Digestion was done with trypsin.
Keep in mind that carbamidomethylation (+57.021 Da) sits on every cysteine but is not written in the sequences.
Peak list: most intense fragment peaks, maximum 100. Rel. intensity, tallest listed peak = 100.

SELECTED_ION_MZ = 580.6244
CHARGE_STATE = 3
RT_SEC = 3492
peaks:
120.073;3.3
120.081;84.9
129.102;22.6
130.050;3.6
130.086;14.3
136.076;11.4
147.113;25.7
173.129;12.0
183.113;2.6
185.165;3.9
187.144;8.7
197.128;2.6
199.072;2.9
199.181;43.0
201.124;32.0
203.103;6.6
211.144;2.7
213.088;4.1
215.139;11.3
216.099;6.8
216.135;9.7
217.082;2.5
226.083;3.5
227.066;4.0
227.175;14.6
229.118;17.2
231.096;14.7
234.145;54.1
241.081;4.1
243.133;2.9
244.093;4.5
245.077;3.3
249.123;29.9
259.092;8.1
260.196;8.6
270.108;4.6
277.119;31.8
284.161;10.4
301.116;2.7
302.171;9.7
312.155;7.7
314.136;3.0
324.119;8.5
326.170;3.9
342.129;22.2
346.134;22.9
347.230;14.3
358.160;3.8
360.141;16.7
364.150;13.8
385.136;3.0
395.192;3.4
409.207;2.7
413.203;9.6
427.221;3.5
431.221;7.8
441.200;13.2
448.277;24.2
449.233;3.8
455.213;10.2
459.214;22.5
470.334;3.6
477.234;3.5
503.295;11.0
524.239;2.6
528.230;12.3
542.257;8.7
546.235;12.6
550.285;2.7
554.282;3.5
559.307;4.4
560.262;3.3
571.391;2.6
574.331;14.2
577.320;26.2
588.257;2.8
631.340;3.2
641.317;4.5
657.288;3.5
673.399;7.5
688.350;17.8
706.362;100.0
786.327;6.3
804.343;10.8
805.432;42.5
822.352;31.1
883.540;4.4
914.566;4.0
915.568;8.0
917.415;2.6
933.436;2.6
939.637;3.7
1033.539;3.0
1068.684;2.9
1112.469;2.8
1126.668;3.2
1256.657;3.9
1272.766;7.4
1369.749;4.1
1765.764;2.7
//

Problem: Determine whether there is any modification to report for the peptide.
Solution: None.

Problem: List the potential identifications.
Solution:
- FESLTEDLVEETISK (confidence 99%)

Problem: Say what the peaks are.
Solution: 706.362: y6+, 120.081: imm. F, 234.145: y2+, 805.432: y7+, 201.124: internal-SL, 277.119: b2+, 822.352: b7+, 249.123: a2+, 577.320: y5+, 147.113: y1+, 448.277: y4+, 129.102: y1-H2O+, 459.214: internal-LTED, 342.129: internal-EET-H2O, 688.350: y6-H2O+, 229.118: internal-DL, 360.141: internal-EET, 231.096: internal-TE, 347.230: y3+, 130.086: y1-NH3+, 364.150: b3+, 173.129: internal-SL-CO, 215.139: internal-LT, 804.343: b7-H2O+, 284.161: internal-SLT-H2O, 302.171: internal-SLT, 216.135: y2-H2O+, 187.144: internal-LT-CO, 259.092: internal-EE, 431.221: internal-ESLT, 203.103: internal-TE-CO, 559.307: y5-H2O+, 241.081: internal-EE-H2O, 213.088: internal-TE-H2O, 227.066: internal-ED-H2O, 358.160: internal-EDL, 449.233: a4+, 477.234: b4+, 245.077: internal-ED, 1033.539: y9+, 199.072: internal-ES-H2O, 183.113: internal-SL-H2O, 197.128: internal-LT-H2O, 217.082: internal-ES

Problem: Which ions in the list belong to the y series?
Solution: y1, y2, y3, y4, y5, y6, y7 and y9.

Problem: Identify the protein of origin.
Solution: Chaperone protein DnaK (dnaK, Q9ZMW4, Helicobacter pylori), residues 299 to 313.

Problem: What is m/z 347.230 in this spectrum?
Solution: That peak, m/z 347.230, is y3+: the last 3 residues (ISK), charge 1+.